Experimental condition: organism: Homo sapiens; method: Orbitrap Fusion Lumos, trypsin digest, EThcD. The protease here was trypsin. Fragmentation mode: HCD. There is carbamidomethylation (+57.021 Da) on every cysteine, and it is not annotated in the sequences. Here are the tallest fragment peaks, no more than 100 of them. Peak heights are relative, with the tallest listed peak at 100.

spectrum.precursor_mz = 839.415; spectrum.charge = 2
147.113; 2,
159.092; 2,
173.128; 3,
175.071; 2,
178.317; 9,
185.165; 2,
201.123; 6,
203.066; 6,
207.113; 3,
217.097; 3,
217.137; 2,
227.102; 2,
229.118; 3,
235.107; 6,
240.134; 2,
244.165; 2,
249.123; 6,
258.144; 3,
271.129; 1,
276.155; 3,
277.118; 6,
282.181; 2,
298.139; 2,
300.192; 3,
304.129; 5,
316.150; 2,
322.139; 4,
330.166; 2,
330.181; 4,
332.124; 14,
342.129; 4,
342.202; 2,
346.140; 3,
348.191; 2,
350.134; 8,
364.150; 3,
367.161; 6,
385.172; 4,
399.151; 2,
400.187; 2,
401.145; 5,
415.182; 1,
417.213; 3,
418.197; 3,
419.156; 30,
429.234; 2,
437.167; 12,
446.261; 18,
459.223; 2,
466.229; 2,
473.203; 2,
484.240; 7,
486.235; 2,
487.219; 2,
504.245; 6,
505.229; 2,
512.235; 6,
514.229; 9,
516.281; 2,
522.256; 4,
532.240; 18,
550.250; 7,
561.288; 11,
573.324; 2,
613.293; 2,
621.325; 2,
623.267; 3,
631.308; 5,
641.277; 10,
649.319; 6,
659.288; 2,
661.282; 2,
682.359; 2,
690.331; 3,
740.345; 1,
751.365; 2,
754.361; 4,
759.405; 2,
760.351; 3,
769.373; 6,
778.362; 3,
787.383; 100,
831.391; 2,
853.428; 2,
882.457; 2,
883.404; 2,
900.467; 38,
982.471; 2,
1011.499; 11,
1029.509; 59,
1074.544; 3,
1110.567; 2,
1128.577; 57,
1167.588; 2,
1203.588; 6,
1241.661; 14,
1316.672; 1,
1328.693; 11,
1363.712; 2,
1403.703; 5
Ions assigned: 147.113 = y1, 173.128 = int(SL-CO), 175.071 = a2, 201.123 = int(SL), 203.066 = b2, 207.113 = int(SF-CO), 217.097 = int(SF-H2O), 227.102 = int(PE), 229.118 = int(VE), 235.107 = int(SF), 258.144 = y2-H2O, 276.155 = y2, 282.181 = int(SLV-H2O), 300.192 = int(SLV), 322.139 = a3, 330.181 = int(FSL-H2O), 332.124 = b3-H2O, 342.129 = int(PED), 342.202 = int(LVE), 348.191 = int(FSL), 350.134 = b3, 399.151 = int(PEDG), 415.182 = int(EDGL), 419.156 = b4-H2O, 429.234 = y4-NH3, 437.167 = b4, 446.261 = y4, 512.235 = int(PEDGL), 522.256 = a5, 532.240 = b5-H2O, 550.250 = b5, 561.288 = y5, 621.325 = a6, 631.308 = b6-H2O, 641.277 = int(PEDGLE), 649.319 = b6, 690.331 = y6, 760.351 = b7-H2O, 769.373 = y7-H2O, 778.362 = b7, 787.383 = y7, 882.457 = y8-H2O, 900.467 = y8, 1011.499 = y9-H2O, 1029.509 = y9, 1110.567 = y10-H2O, 1128.577 = y10, 1241.661 = y11, 1328.693 = y12
Top hit: DSFSLVELPEDGLEK
Confidence in the match: secure
Next best: none in contention
Elemental formula: C74H116N16O28
Calculated mass: 1676.8145 Da
Matched intensity: 77%
Measured neutral mass: 1676.815 Da
Residues whose order the peaks leave open: D1-S2, G12-L13